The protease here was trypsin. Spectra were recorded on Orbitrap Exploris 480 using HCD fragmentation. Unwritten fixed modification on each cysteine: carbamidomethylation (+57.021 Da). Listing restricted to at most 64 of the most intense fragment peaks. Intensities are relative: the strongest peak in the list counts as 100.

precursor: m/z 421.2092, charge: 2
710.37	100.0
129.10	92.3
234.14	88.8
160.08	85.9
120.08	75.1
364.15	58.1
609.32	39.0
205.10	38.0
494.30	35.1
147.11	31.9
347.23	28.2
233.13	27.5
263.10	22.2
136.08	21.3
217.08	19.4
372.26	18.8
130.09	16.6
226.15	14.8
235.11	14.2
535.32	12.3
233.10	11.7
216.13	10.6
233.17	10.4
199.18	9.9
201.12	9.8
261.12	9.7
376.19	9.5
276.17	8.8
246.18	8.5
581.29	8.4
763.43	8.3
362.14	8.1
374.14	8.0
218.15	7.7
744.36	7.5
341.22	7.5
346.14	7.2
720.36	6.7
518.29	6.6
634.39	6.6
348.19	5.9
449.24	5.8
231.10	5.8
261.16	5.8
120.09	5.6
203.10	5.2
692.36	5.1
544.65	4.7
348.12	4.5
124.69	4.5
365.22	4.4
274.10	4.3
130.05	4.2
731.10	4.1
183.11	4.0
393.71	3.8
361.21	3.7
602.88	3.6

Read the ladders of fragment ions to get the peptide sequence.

Taking the precursor at m/z 421.2092 with its charge of 2+, we get a neutral mass of 840.404 Da.

The y series is read from the C-terminus and starts from water plus a proton (19.018):
y1 147.11: +128.09 = K
y2 234.14: +87.03 = S
y3 347.23: +113.09 = L/I
y4 494.30: +147.07 = F
y5 609.32: +115.02 = D
y6 710.37: +101.05 = T
Whole peptide (MH+) minus the last y ion: 131.04 = M

b ladder, starting at 1.007 for a proton, read from the N-terminus:
b2 233.10: +232.09 = a gap that could be M + T
b3 348.12: +115.02 = D

Match = MTDFISK, mass (calc.) = 840.405 Da. The ladders do not distinguish L from I.

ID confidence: 99%
Fragment assignments: 710.37 = y6 | 129.10 = y1-18 | 234.14 = y2 | 120.08 = imm. F | 364.15 = int. TDF | 609.32 = y5 | 205.10 = a2 | 494.30 = y4 | 147.11 = y1 | 347.23 = y3 | 263.10 = int. DF | 217.08 = int. TD | 130.09 = y1-17 | 235.11 = int. DF-28 | 233.10 = b2 | 216.13 = y2-18 | 233.17 = int. FI-28 | 201.12 = int. IS | 376.19 = int. DFI | 346.14 = int. TDF-18 | 348.19 = int. FIS | 261.16 = int. FI | 692.36 = y6-18 | 348.12 = b3 | 183.11 = int. IS-18